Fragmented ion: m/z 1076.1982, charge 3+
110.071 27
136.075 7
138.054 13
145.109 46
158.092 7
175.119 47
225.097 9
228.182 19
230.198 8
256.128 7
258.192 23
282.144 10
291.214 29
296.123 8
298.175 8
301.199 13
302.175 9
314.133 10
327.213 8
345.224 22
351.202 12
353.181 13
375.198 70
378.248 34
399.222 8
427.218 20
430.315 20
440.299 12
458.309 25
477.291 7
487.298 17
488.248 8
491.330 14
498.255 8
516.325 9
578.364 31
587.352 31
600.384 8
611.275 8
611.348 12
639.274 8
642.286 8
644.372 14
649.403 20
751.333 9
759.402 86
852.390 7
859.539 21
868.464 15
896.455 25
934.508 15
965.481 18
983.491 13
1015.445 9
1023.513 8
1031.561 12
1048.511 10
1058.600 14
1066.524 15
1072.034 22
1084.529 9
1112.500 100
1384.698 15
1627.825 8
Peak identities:
110.071,immonium H
136.075,immonium Y
145.109,intact tag
158.092,y1-NH3
175.119,y1
225.097,int(HS)
230.198,a1
256.128,int(PSA)
258.192,b1
282.144,int(PPS)
327.213,b2-H2O
345.224,b2
353.181,int(PPSA)
375.198,y3
430.315,a3
440.299,b3-H2O
458.309,b3
516.325,int(GSVK[iTRAQ4plex])
587.352,b4
644.372,b5
751.333,y6
759.402,b6
852.390,y7
868.464,a7
896.455,b7
965.481,b8-H2O
983.491,b8
1015.445,y8
1023.513,y17++
1066.524,b9-H2O
1072.034,y18++
1084.529,b9
1112.500,y9
1384.698,y10
1627.825,y13
Peptide: [iTRAQ4plex]-LSLEGDHSTPPSAYGSVK[iTRAQ4plex]PYTNFDAER (prob. 99%)
Chemical formula: C137[13C]6H216N36[15N]2O47; Mass error: -2.9 ppm; Matched intensity: 66%; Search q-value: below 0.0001; Organism: Mus musculus; Order taken from the database: P11-Y14, G15-V17, N22-D24, A25-E26

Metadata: The sample comes from Mus musculus. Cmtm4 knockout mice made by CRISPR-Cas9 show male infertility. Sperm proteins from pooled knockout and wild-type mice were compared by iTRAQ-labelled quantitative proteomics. Recorded for this sample: material: sperm; itraq mix: Cmtm4 knockout and wild type. Protease used: trypsin. Source instrument: Q Exactive.